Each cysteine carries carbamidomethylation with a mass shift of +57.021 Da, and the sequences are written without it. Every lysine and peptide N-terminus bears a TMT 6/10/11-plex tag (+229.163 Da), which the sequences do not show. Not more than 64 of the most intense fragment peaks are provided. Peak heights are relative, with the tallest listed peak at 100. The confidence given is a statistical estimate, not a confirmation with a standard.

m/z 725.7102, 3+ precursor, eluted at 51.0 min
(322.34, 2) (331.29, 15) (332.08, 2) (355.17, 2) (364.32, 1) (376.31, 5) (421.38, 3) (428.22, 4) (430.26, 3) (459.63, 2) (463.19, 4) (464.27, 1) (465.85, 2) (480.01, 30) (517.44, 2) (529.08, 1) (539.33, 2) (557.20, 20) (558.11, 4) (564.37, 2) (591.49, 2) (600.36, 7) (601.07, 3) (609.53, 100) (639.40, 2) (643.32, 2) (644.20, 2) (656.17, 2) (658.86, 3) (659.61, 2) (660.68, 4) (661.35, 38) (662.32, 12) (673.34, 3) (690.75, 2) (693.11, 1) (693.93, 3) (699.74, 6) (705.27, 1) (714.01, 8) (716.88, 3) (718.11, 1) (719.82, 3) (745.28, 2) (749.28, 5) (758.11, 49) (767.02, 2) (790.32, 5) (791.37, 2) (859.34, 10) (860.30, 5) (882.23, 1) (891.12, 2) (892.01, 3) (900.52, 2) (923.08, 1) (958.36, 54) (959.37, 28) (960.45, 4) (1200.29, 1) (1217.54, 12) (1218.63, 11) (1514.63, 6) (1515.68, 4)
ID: TPESTNVPSDQEPTSK
Conf.: 99%
Modified residues: only the fixed ones
Bonds covered: 9 of 15
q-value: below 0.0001
Species: Mus musculus
Neutral mass: 2174.109 Da
Stretches of unproven order: T1-P2, S4-T5, P8-Q11, P13-T14
Labelled peaks: 331.29 [y4(2+)], 376.31 [y1], 428.22 [b2], 463.19 [y2], 464.27 [y2+i], 480.01 [b7(2+)], 557.20 [b3], 558.11 [b3+i], 600.36 [y9-18(2+)], 609.53 [y9(2+)], 658.86 [y10(2+)], 661.35 [y4], 662.32 [y4+i], 719.82 [parent-18(3+)], 745.28 [b5], 758.11 [b12(2+)], 790.32 [y5], 791.37 [y5+i], 859.34 [b6], 860.30 [b6+i], 958.36 [b7], 959.37 [b7+i], 1217.54 [y9], 1218.63 [y9+i], 1514.63 [b12], 1515.68 [b12+i]

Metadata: Organism(s): Mus musculus. enzyme=trypsin. Peptide fragmentation: CID. Fragment m/z values are accurate only to about 0.5.